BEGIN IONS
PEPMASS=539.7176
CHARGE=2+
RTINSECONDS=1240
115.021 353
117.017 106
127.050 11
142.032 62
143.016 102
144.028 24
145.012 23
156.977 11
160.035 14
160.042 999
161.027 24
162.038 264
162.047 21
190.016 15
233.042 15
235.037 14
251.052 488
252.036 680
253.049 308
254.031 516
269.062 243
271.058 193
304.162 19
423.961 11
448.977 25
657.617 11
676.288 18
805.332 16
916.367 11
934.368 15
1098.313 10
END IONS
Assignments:
304.16	y2 +ER
676.29	y5 +EQD
805.33	y6 +E
934.37	y7 +E
916.37	y7-H2O
127.05	b2-H2O
ID: GSEEEQDER [90%]
Modifications: none
Formula: C40H63N13O22
Intensity explained: 2%
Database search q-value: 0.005

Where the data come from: Sample conditions: organism: Glycine max; material: soybean protein isolate; extract: alkaline extraction, acid precipitation, soluble at pH 7.2, ultrafiltration 3 kDa. Enzymatic digestion was performed using trypsin. MS2 spectra: HCD, acquired on Orbitrap Exploris 480.